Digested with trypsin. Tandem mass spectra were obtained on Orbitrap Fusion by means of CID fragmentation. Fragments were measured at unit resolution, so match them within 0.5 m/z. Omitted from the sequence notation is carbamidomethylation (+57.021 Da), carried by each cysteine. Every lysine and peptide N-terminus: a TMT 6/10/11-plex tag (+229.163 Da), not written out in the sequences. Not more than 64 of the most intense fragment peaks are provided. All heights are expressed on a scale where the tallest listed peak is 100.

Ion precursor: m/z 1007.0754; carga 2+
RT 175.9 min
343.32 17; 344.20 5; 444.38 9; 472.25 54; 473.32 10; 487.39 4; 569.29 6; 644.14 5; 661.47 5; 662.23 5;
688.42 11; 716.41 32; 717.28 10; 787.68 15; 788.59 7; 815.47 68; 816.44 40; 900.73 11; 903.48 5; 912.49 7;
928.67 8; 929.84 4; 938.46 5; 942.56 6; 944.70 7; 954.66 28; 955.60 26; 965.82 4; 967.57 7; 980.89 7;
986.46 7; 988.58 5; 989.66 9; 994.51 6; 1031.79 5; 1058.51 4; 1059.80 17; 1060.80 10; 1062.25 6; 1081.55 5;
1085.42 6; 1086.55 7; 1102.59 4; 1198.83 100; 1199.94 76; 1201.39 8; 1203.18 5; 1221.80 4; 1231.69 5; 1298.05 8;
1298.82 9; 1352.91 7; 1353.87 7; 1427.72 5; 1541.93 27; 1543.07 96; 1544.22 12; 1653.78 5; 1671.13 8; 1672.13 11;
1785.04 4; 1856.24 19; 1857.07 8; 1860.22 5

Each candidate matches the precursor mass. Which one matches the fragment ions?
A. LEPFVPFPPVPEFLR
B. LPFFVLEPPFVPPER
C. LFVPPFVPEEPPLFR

A, which is LEPFVPFPPVPEFLR. Matches (b and y ions) = 14 for A, 4 for B and 3 for C.

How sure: 99%
Peaks accounted for: 343.32 b1; 444.38 a2; 472.25 b2; 473.32 b2 isotope; 569.29 b3; 661.47 y5; 688.42 a4; 716.41 b4; 717.28 b4 isotope; 787.68 a5; 815.47 b5; 816.44 b5 isotope; 912.49 b6; 954.66 y8; 1031.79 a7; 1059.80 b7; 1060.80 b7 isotope; 1198.83 y10; 1199.94 y10 isotope; 1298.05 y11; 1352.91 b10; 1353.87 b10 isotope; 1427.72 y12-NH3; 1541.93 y13; 1671.13 y14